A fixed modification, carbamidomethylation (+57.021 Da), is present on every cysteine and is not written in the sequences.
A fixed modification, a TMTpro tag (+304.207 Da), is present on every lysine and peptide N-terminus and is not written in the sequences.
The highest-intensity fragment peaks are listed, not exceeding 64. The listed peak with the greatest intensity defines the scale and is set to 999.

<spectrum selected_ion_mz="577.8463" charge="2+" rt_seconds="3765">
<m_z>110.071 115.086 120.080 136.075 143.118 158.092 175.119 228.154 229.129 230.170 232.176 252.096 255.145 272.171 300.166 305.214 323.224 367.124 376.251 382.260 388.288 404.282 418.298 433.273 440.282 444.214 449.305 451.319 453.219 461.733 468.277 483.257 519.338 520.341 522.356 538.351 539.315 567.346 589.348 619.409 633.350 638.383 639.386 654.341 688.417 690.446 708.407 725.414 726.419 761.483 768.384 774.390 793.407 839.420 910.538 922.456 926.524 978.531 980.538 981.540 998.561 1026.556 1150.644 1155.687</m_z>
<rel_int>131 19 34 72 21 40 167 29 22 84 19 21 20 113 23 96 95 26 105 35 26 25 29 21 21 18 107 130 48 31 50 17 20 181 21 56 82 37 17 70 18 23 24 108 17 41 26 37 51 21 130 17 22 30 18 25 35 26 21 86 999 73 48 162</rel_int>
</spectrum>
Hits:
1) YVASLAAR | strong
Chemical formula: C46[13C]7H88N12[15N]2O14; Monoisotopic mass: 1153.6780 Da; Precursor mass error: +0.0 ppm; Explained intensity: 14%; Bonds covered: 5 of 7; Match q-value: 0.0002; Taxon: Mus musculus; Observed mass: 1153.678 Da
Annotated peaks:
y1	175.119
b1	468.277
b2	567.346
b3	638.383
b4	725.414
y1-17	158.092
y2-17	229.129
y3-17	300.166
a1	440.282
Y immonium	136.075
tag ion	305.214

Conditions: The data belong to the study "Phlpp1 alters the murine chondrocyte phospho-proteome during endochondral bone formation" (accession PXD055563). Source organism: Mus musculus. Experimental condition: material: chondrocytes; extract: total protein (unenriched); fraction: 10. Peptides were generated by digestion with trypsin. Analysis was carried out on Orbitrap Fusion Lumos.